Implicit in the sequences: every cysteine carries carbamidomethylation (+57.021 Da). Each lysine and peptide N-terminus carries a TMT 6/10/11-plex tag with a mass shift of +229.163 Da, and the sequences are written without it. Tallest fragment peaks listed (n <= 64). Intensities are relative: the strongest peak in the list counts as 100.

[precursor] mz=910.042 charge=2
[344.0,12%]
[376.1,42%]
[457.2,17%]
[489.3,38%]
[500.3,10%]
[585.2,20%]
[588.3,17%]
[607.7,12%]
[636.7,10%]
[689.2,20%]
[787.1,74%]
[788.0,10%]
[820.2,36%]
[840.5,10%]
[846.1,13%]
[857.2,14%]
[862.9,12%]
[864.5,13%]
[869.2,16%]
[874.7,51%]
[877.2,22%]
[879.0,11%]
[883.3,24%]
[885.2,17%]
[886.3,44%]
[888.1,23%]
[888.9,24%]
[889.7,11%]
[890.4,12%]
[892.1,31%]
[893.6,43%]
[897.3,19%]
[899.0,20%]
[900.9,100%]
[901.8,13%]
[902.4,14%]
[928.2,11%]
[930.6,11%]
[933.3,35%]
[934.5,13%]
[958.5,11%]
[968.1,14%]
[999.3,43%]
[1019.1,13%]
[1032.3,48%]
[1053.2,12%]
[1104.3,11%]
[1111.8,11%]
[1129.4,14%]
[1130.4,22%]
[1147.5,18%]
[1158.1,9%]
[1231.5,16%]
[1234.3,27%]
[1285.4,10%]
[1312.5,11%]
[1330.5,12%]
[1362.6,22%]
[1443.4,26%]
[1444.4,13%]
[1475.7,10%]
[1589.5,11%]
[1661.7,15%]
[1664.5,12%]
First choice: NLQSDVLMTVIK (prob. 0.99)
Modified residues: only the fixed ones
Molecular formula: C75[13C]8H145N17[15N]2O23S
Monoisotopic mass: 1818.0691 Da
Backbone bonds with an ion: 11 of 11
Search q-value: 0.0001
Protein: ATP-dependent DNA/RNA helicase DHX36 (Dhx36, Q8VHK9)
Location: 333-344
Species: Mus musculus
Observed mass: 1818.069 Da
Residues the ladder does not order: none
Explained peaks:
[344.0,12%] [b1]
[376.1,42%] [y1]
[457.2,17%] [b2]
[489.3,38%] [y2]
[500.3,10%] [unknown]
[585.2,20%] [b3]
[588.3,17%] [y3]
[607.7,12%] [unknown]
[636.7,10%] [unknown]
[689.2,20%] [y4]
[787.1,74%] [b5]
[788.0,10%] [b5 isotope]
[820.2,36%] [y5]
[840.5,10%] [unknown]
[846.1,13%] [unknown]
[857.2,14%] [unknown]
[862.9,12%] [unknown]
[864.5,13%] [unknown]
[869.2,16%] [b6-NH3]
[874.7,51%] [unknown]
[877.2,22%] [unknown]
[879.0,11%] [unknown]
[883.3,24%] [unknown]
[885.2,17%] [unknown]
[886.3,44%] [b6]
[888.1,23%] [unknown]
[888.9,24%] [unknown]
[889.7,11%] [unknown]
[890.4,12%] [unknown]
[892.1,31%] [unknown]
[893.6,43%] [unknown]
[897.3,19%] [unknown]
[899.0,20%] [unknown]
[900.9,100%] [precursor-H2O 2+]
[901.8,13%] [unknown]
[902.4,14%] [unknown]
[928.2,11%] [unknown]
[930.6,11%] [unknown]
[933.3,35%] [y6]
[934.5,13%] [y6 isotope]
[958.5,11%] [unknown]
[968.1,14%] [unknown]
[999.3,43%] [b7]
[1019.1,13%] [unknown]
[1032.3,48%] [y7]
[1053.2,12%] [unknown]
[1104.3,11%] [unknown]
[1111.8,11%] [unknown]
[1129.4,14%] [y8-H2O]
[1130.4,22%] [b8]
[1147.5,18%] [y8]
[1158.1,9%] [unknown]
[1231.5,16%] [b9]
[1234.3,27%] [y9]
[1285.4,10%] [unknown]
[1312.5,11%] [b10-H2O]
[1330.5,12%] [b10]
[1362.6,22%] [y10]
[1443.4,26%] [b11]
[1444.4,13%] [b11 isotope]
[1475.7,10%] [y11]
[1589.5,11%] [unknown]
[1661.7,15%] [unknown]
[1664.5,12%] [unknown]

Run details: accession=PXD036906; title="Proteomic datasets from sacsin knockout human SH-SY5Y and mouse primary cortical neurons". Sampled organism(s): Mus musculus. Proteins were digested with trypsin. The fragments were produced by CID. Fragment m/z values are accurate only to about 0.5.